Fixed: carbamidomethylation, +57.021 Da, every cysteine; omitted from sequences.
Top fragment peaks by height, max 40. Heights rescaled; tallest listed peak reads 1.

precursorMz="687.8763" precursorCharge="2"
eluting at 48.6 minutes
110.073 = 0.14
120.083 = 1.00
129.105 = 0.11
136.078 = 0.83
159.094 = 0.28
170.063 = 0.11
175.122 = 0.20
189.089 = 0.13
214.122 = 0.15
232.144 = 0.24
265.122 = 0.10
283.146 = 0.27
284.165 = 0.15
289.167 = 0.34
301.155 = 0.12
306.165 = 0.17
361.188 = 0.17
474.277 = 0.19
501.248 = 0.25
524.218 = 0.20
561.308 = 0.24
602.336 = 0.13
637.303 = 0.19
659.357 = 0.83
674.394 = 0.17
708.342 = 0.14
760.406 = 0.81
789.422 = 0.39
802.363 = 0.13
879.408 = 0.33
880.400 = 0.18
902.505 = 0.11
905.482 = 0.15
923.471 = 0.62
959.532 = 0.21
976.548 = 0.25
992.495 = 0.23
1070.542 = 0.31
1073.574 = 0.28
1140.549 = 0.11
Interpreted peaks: 175.122 = y1 | 561.308 = y5 | 674.394 = y6 | 789.422 = y7 | 902.505 = y8 | 959.532 = y9 | 1073.574 = y10 | 189.089 = b2 | 284.165 = b3-H2O
Best match: STINGIDIGSEIR
How sure: very strong, 99%
Modified residues: none; Molecular formula: C57H99N17O22; Theoretical neutral mass: 1373.7151 Da; Share of listed intensity explained: 17%; Bonds covered: 8 of 12; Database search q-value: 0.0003; Protein match: DNA-binding response regulator (CNY62_09160, A0A1D2KXN5); Residues: 62-74; Organism: Brochothrix thermosphacta; Order taken from the database: S1-T2, G9-I12
Probably co-isolated: EEHQIANGLFYTGQLEGR, charge 3, m/z 688.02; its peaks: 232.144 = y2 | 361.188 = y3 | 474.277 = y4 | 524.218 = b4 | 602.336 = y5 | 637.303 = b5 | 659.357 = y6 | 708.342 = b6 | 760.406 = y7 | 879.408 = b8 | 923.471 = y8 | 992.495 = b9 | 1070.542 = y9

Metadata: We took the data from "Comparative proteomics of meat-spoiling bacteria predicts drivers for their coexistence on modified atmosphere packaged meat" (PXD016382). Recorded for this sample: material: bacterial cells; medium: meat simulation medium; time: exponential growth phase. Digestion enzyme: trypsin. Fragmentation was carried out by HCD, with Q Exactive HF-X as the instrument.